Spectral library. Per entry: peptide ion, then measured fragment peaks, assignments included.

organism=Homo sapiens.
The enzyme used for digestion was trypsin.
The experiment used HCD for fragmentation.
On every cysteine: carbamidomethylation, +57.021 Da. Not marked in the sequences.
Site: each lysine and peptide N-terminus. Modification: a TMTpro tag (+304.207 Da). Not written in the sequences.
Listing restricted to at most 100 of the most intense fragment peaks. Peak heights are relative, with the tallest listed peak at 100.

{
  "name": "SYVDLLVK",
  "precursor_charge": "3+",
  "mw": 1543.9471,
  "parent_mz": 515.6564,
  "data": [[769.41, 100, "b(4)"], [451.32, 55, "y(1)"], [550.39, 47, "y(2)"], [882.49, 23, "b(5)"], [555.31, 21, "b(2)"], [110.07, 21], [564.33, 10], [654.38, 9, "b(3)"], [392.25, 8, "b(1)"], [663.47, 8, "y(3)"], [305.22, 8, "cleaved tag"], [597.37, 8], [596.87, 7], [230.17, 6], [418.30, 6], [120.08, 6], [434.94, 6], [136.08, 6, "immonium Y"], [520.33, 5], [185.16, 4], [854.49, 4, "a(5)"], [889.50, 4], [323.23, 3], [519.83, 3], [995.58, 3, "b(6)"], [215.10, 3, "int(VD)"], [527.31, 3, "a(2)"], [537.30, 3, "b(2)-H2O"], [388.29, 3], [227.76, 3], [546.32, 2], [488.31, 2], [717.42, 2], [232.18, 2], [646.41, 2], [519.33, 2], [476.28, 2], [716.44, 2], [175.12, 2], [596.36, 2], [201.12, 2, "int(DL-CO)"], [517.37, 2], [626.39, 2, "a(3)"], [917.49, 2], [768.40, 2], [159.09, 2], [493.30, 2], [645.43, 2], [227.17, 2, "int(LL)"], [299.14, 2], [622.39, 2], [549.39, 2], [433.27, 2], [732.46, 2], [434.60, 2], [620.37, 1], [352.16, 1], [651.90, 1], [532.38, 1, "y(2)-H2O"], [531.38, 1], [229.12, 1, "int(DL)"], [536.33, 1], [420.24, 1], [391.21, 1], [614.39, 1], [1150.56, 1], [632.40, 1], [362.24, 1], [374.24, 1], [367.70, 1], [120.78, 1], [328.20, 1], [202.08, 1], [213.09, 1], [172.02, 1]]
}
Conf.: 99%

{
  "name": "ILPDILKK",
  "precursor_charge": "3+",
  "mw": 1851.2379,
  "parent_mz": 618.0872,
  "data": [[418.30, 100, "b(1)"], [848.57, 72], [451.32, 65, "y(1)"], [531.38, 65, "b(2)"], [848.06, 52], [305.22, 45, "cleaved tag"], [230.17, 44], [661.44, 42, "y(6)++"], [1540.00, 37], [1537.99, 34], [743.46, 33, "b(4)"], [390.31, 32, "a(1)"], [120.08, 31], [1542.01, 31], [110.07, 30], [1165.75, 28], [1321.87, 28, "y(6)"], [748.43, 27], [847.56, 26], [1164.75, 25], [353.20, 22], [175.12, 21], [159.09, 19], [555.40, 18, "y(4)++"], [388.29, 17], [136.08, 16], [718.48, 15, "y(7)++ iso1"], [519.35, 15], [717.98, 15, "y(7)++"], [1278.84, 15], [952.66, 14], [517.37, 13], [846.46, 13], [1535.99, 13], [533.32, 13], [856.55, 12, "b(5)"], [1277.83, 12], [1147.67, 12], [954.67, 11], [812.55, 10], [883.62, 10, "y(2)"], [183.15, 10], [969.63, 10, "b(6)"], [847.06, 10], [845.95, 10], [213.09, 9], [420.24, 9], [211.14, 9], [604.36, 9], [727.50, 9], [564.41, 9], [840.58, 9], [871.56, 8, "int(PDILK)"], [1466.96, 8], [1163.74, 8], [701.47, 8, "b(7)++"], [505.33, 8], [590.42, 8], [232.18, 8], [496.27, 8], [522.36, 7], [1092.71, 7], [1534.99, 7], [726.50, 7], [481.77, 7], [552.82, 7], [1533.98, 7], [839.58, 7], [590.25, 6], [1245.82, 6], [326.17, 6, "int(LPD)"], [538.82, 6], [1048.60, 6], [651.38, 6], [503.39, 6, "a(2)"], [348.27, 6], [406.26, 6], [574.39, 6], [1146.67, 6], [495.77, 6], [862.52, 6], [662.44, 6], [996.70, 6, "y(3)"], [1162.73, 6], [1522.98, 6], [347.27, 6], [680.39, 6], [538.30, 5], [323.23, 5], [812.04, 5], [498.86, 5, "y(3)++"], [1246.80, 5], [984.64, 5], [946.51, 5], [688.35, 5], [346.26, 5], [158.09, 5], [848.48, 5], [845.46, 5], [404.28, 5]]
}
Conf.: 99%

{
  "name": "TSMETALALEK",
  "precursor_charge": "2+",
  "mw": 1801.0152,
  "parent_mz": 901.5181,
  "data": [[925.46, 100, "b(6)"], [1038.55, 82, "b(7)"], [1109.58, 77, "b(8)"], [451.32, 68, "y(1)"], [764.48, 62, "y(4)"], [854.42, 55, "b(5)"], [753.38, 55, "b(4)"], [693.45, 50, "y(3)"], [1641.88, 49], [580.36, 46, "y(2)"], [406.26, 37, "b(1)"], [1640.89, 35], [305.22, 32, "cleaved tag"], [1646.90, 32], [230.17, 31], [877.57, 28, "y(5)"], [1645.90, 27], [1222.67, 27, "b(9)"], [493.29, 26, "b(2)"], [624.33, 25, "b(3)"], [1644.90, 23], [1049.65, 21, "y(7)"], [1351.71, 20, "b(10)"], [948.61, 20, "y(6)"], [907.45, 19, "b(6)-H2O"], [233.18, 17], [725.38, 14, "a(4)"], [596.34, 12, "a(3)"], [836.41, 12, "b(5)-H2O"], [897.47, 12, "a(6)"], [1639.90, 12], [388.29, 11], [232.18, 11], [1010.55, 10, "a(7)"], [1396.77, 10, "y(10)"], [1178.69, 9, "y(8)"], [378.27, 9, "a(1)"], [1497.82, 8], [1623.86, 8], [362.24, 7], [892.51, 7, "p-H2O++"], [881.44, 6], [826.43, 6, "a(5)"], [810.40, 6], [454.23, 6], [418.71, 5], [562.35, 5, "y(2)-H2O"], [1628.88, 5], [606.32, 5, "b(3)-H2O"], [502.19, 5], [1309.73, 5, "y(9)"], [475.28, 5, "b(2)-H2O"], [1572.85, 5], [1570.85, 4], [179.17, 4], [1020.54, 4, "b(7)-H2O"], [837.40, 4], [1627.88, 4], [1569.85, 4], [1622.87, 4], [1626.88, 4], [465.30, 4, "a(2)"], [115.40, 4], [1091.57, 4, "b(8)-H2O"], [924.47, 3], [1081.58, 3, "a(8)"], [1369.72, 3], [704.33, 3], [123.29, 3], [388.25, 3], [227.75, 3], [520.20, 3], [1037.54, 3], [450.32, 3], [1597.85, 3], [173.15, 3], [853.43, 3], [578.33, 3], [535.32, 3], [248.19, 3], [633.29, 2], [362.27, 2], [1417.74, 2], [110.07, 2], [746.47, 2, "y(4)-H2O"], [533.31, 2], [1611.87, 2], [686.31, 2], [185.13, 2, "int(AL)"], [182.43, 2], [486.25, 2], [178.17, 2], [994.52, 2], [604.35, 2], [175.12, 2], [949.44, 2], [1204.66, 2, "b(9)-H2O"], [603.35, 2], [1481.76, 2], [764.57, 2]]
}
Conf.: 99%

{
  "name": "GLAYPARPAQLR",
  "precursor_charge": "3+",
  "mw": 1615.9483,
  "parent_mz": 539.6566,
  "data": [[729.41, 100], [731.92, 77], [892.52, 75], [731.42, 73], [728.91, 69], [175.12, 68, "y(1)"], [136.08, 67, "immonium Y"], [730.92, 66], [891.51, 53, "y(8)-NH3"], [546.36, 52, "b(3)"], [584.35, 47, "y(5)"], [728.41, 29], [1126.61, 26], [1055.58, 24], [475.32, 24, "b(2)"], [709.42, 20, "b(4)"], [723.42, 17, "y(6)-NH3"], [849.51, 16], [795.46, 13], [665.88, 13], [308.17, 12], [446.76, 12], [722.41, 11], [158.09, 11, "y(1)-NH3"], [794.46, 11, "y(7)-NH3"], [720.90, 10], [848.51, 10], [112.09, 10, "immonium R-NH3"], [720.40, 9], [362.24, 9, "b(1)"], [567.32, 9, "y(5)-NH3"], [867.52, 9], [1054.57, 9, "y(9)-NH3"], [909.54, 9], [1125.61, 8, "y(10)-NH3"], [455.28, 8], [745.42, 8], [141.10, 8], [708.43, 8], [651.89, 8], [744.92, 8], [681.43, 8, "a(4)"], [446.26, 7, "y(8)-NH3++"], [297.16, 7, "int(PAQ)"], [1296.72, 7], [169.10, 7], [866.52, 7], [874.49, 7], [908.54, 7, "y(8)"], [454.77, 7, "y(8)++"], [752.45, 6], [694.90, 6], [1083.61, 6], [744.41, 6], [1254.71, 6], [1239.70, 6], [743.91, 6], [657.38, 5], [1258.72, 5], [115.09, 5], [536.81, 5], [742.91, 5], [517.81, 5], [1253.71, 5], [621.35, 5, "int(PARPAQ)"], [289.20, 5], [447.32, 5, "a(2)"], [286.19, 5], [1012.57, 5], [693.40, 5], [572.32, 5], [116.07, 4], [518.36, 4, "a(3)"], [325.20, 4, "int(PAR)"], [287.19, 4], [1030.58, 4], [1143.64, 4, "y(10) iso1"], [719.90, 4], [271.18, 4, "y(2)-NH3"], [283.18, 4], [288.21, 4, "y(2)"], [1072.61, 4], [242.15, 4], [113.07, 3], [1283.70, 3], [230.17, 3], [665.38, 3, "b(10)++"], [487.30, 3, "y(4)"], [686.39, 3], [1287.72, 3], [517.31, 3, "b(7)++"], [1305.74, 3], [1082.60, 3], [628.87, 3], [525.31, 3], [601.86, 3], [157.11, 3, "y(1)-H2O"], [1142.63, 3, "y(10)"], [201.10, 3], [987.54, 3]]
}
Conf.: 99%